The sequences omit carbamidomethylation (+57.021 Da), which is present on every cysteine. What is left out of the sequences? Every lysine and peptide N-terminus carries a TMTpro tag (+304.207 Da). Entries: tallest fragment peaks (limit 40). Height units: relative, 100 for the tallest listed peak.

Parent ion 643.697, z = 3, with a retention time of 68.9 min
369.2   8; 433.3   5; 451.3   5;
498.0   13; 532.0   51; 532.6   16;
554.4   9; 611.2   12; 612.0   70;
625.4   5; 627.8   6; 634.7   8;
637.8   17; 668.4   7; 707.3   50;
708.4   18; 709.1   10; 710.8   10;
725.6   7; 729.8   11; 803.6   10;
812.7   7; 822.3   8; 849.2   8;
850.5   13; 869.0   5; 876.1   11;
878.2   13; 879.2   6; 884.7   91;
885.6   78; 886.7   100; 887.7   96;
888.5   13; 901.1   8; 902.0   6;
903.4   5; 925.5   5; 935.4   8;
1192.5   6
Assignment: KQELDLNSSMR
Estimated confidence: firm
Formula: C69[13C]14H143N19[15N]4O26S; Explained intensity: 33%; Bonds covered: 9 of 10; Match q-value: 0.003; Species: Rattus norvegicus; Precursor neutral mass: 1928.069 Da
Marked peaks:
369.2,b1^2
433.3,b2^2
498.0,b3^2
532.6,y9^2
554.4,b4^2
612.0,b5^2
637.8,parent-18^3
668.4,b6^2
707.3,y6
708.4,y6 M+1
725.6,b7^2
803.6,b9-18^2
812.7,b9^2
822.3,y7
869.0,b10-18^2
878.2,b10^2
935.4,y8
1192.5,y10

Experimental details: Biological source: Rattus norvegicus. Sample conditions: strain: Sprague Dawley; material: supraoptic nucleus (neuronal cell bodies); group: treatments mixed within TMT plex: control and 48 h water deprivation; fraction: 12. Proteins were cut into peptides with trypsin. Acquisition details: instrument Orbitrap Fusion Lumos, fragmentation CID. Fragment m/z values are accurate only to about 0.5.